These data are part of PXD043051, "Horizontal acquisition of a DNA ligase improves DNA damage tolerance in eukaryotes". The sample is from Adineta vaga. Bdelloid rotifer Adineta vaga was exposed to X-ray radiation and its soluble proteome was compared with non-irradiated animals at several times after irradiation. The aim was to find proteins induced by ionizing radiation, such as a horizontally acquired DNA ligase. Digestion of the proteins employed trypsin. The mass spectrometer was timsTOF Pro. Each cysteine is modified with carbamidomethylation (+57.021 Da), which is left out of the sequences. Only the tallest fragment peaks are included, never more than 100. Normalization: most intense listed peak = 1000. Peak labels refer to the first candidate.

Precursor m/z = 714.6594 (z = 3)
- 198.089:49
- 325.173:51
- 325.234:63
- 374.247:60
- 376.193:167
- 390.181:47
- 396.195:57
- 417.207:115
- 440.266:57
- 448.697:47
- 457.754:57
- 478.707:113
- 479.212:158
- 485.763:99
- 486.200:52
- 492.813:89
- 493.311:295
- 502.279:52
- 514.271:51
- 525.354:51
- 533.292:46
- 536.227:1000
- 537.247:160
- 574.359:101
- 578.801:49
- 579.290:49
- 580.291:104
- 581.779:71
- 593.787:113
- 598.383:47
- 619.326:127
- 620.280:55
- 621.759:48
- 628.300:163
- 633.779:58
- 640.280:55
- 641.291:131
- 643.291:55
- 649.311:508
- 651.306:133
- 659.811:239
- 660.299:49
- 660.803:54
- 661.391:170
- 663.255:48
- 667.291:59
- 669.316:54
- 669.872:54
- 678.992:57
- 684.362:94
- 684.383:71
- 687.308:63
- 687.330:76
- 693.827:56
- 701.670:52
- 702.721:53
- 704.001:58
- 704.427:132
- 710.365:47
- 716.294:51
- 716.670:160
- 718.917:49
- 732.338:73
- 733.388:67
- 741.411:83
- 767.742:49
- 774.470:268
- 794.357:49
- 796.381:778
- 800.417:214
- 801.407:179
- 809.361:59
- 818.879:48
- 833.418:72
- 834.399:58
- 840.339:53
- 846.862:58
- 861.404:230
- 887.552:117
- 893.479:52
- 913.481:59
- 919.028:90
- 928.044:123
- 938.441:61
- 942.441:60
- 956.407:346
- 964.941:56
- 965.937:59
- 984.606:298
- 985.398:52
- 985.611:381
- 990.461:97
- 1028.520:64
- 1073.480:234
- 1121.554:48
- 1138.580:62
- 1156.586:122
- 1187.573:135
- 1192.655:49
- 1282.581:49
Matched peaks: y3 at 376.19 | y4 at 536.23 | y5 at 649.31 | y6 at 796.38 | y7 at 956.41 | y7^2+ at 478.71 | y10^2+ at 641.29 | b6 at 861.40 | b8 at 1073.48 | b8^2+ at 537.25 | b9^2+ at 593.79 | y6-NH3^2+ at 390.18 | internal-PDLC at 486.20
Top candidate: YFIHNWPDLCFLCSNR
Confidence in the match: highly likely
Alternatives: none found
PTMs: only the fixed ones
Chemical formula: C98H136N26O25S2
Calculated monoisotopic mass: 2140.9611 Da
Precursor mass error: -2.2 ppm
Cleavages seen: 7 of 15
Observed mass: 2140.956 Da
Order not fixed by the main ion series: Y1-W6, P7-D8, S14-R16